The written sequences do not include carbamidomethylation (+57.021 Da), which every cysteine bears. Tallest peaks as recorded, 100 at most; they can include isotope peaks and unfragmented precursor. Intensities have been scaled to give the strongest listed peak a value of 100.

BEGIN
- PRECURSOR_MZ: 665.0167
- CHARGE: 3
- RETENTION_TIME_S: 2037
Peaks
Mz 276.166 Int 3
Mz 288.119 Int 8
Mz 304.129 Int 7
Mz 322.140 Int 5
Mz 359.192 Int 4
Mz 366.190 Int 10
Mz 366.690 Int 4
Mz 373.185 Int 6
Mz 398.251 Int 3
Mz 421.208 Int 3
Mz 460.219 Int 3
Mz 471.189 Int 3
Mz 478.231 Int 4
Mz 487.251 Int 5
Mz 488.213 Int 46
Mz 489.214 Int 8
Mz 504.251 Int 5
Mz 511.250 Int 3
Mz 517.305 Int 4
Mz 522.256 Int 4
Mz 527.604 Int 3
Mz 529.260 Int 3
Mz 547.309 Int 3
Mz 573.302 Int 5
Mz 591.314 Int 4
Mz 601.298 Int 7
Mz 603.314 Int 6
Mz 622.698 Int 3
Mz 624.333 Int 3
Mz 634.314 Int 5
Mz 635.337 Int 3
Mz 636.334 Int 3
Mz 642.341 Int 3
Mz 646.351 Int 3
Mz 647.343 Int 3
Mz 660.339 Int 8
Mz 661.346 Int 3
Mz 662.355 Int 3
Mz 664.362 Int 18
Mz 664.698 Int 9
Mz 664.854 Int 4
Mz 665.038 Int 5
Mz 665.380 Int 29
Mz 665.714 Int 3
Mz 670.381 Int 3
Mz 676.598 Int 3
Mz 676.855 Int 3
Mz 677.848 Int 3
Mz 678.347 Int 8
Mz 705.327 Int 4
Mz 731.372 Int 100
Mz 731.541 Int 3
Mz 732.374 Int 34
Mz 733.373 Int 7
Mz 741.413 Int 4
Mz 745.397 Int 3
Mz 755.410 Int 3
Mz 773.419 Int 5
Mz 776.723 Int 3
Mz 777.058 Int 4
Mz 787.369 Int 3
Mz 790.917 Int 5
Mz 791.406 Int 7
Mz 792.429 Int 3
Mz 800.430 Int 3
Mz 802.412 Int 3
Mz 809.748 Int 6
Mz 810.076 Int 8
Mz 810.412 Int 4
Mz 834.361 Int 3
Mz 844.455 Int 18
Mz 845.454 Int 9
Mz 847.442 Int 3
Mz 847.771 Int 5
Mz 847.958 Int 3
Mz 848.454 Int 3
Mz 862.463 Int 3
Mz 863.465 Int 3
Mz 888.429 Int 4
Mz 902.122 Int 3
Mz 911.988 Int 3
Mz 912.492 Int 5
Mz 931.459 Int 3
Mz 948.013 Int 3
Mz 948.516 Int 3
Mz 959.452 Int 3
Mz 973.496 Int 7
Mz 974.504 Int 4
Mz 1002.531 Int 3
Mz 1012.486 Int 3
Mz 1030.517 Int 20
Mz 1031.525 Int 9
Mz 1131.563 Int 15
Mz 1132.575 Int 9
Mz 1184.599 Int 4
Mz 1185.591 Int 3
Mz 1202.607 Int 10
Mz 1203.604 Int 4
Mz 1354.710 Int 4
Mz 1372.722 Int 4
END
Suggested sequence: TVSSFVGLATGELPFQDPK - 99%
PTMs: none
Error: +3.9 ppm
Matched intensity: 62%
Cleavages seen: 12 of 18
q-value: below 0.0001
Observed mass: 1992.028 Da
Annotation:
359.192: y3+
487.251: y4+
634.314: y5+
731.372: y6+
366.190: y6++
844.455: y7+
973.496: y8+
1030.517: y9+
1131.563: y10+
1202.607: y11+
1372.722: y13+
522.256: b5+
678.347: b7+
862.463: b9+
1184.599: y11-H2O+
1354.710: y13-H2O+
677.848: y13-H2O++
504.251: b5-H2O+
603.314: b6-H2O+
660.339: b7-H2O+
773.419: b8-H2O+
1002.531: b11-H2O+
288.119: TGE internal
304.129: SSF-H2O internal
322.140: SSF internal
373.185: PFQ internal
421.208: VSSF internal
488.213: PFQD internal
366.690: y6++ M+1
489.214: PFQD internal M+1
661.346: b7-H2O+ M+1
732.374: y6+ M+1
733.373: y6+ M+2
845.454: y7+ M+1
863.465: b9+ M+1
974.504: y8+ M+1
1031.525: y9+ M+1
1132.575: y10+ M+1
1203.604: y11+ M+1

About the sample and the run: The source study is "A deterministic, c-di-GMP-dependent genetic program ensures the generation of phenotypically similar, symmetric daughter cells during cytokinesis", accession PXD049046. Organism(s): Myxococcus xanthus. Conditions of this sample: material: cells; treatment: biotin 100 µM and cephalexin 35 µg/ml; time: 4 h; medium: 1% CTT liquid medium; extract: streptavidin enrichment of biotinylated proteins, on-bead tryptic digest. Digestion enzyme: trypsin. Fragmentation: HCD; instrument: Orbitrap Exploris 480.